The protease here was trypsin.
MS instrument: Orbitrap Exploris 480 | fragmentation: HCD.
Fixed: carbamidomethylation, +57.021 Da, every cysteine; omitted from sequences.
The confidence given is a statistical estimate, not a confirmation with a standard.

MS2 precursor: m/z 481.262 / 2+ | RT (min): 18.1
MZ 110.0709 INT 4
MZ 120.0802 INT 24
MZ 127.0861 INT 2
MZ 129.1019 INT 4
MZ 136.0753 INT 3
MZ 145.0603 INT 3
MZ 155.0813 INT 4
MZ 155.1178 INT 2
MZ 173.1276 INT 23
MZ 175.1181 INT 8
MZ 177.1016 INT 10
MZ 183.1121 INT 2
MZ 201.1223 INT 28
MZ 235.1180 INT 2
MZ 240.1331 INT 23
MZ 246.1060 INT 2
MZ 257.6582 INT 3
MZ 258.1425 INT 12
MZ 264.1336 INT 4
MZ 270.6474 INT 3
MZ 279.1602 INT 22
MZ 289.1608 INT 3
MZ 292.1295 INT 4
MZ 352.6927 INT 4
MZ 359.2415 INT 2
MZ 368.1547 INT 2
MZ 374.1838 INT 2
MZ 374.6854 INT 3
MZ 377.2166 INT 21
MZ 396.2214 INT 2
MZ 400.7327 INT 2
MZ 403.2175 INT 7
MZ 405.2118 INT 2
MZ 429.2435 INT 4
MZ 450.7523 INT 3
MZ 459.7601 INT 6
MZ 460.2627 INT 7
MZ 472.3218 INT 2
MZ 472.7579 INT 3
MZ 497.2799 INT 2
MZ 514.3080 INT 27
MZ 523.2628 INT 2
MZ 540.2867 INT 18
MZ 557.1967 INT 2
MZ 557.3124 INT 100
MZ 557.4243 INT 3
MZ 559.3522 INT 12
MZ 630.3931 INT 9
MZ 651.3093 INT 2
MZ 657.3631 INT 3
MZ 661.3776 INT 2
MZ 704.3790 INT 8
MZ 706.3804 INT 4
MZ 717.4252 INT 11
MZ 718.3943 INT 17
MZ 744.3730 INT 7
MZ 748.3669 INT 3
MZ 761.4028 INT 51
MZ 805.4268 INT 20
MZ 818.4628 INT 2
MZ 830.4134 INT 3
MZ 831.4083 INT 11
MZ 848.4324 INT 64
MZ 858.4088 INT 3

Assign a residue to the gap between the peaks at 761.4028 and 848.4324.
Delta = 87.0296; match: serine (S) (residue mass 87.0320).

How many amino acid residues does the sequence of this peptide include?
Its length is 8 residues.

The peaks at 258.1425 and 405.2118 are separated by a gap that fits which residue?
The distance between the peaks is 147.0693, which fits the residue mass of phenylalanine (F), 147.0684.

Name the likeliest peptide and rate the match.
ISGFPK[Carbamyl]NR
Match probability: 90%
Alternative assignments: none

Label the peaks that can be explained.
  175.12 y(1)
  289.16 y(2)
  460.26 y(3)
  557.31 y(4)
  279.16 y(4)²⁺
  704.38 y(5)
  352.69 y(5)²⁺
  761.40 y(6)
  848.43 y(7)
  201.12 b(2)
  258.14 b(3)
  405.21 b(4)
  540.29 y(4)-NH3
  270.65 y(4)-NH3²⁺
  744.37 y(6)-NH3
  831.41 y(7)-NH3
  183.11 b(2)-H2O
  240.13 b(3)-H2O
  173.13 a(2)
  377.22 a(4)
  145.06 int(SG)
  292.13 int(SGF)
  120.08 immonium F

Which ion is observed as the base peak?
m/z 557.3124 is identified as y(4), representing the last 4 residues (PKNR), charge 1+.

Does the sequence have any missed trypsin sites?
It has none.

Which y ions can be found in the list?
y1, y2, y3, y4, y5, y6 and y7.

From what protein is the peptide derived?
L-lactate dehydrogenase A chain (LDHA, P00338), residues 150 to 157 (not unique: other genes encoding it, 1).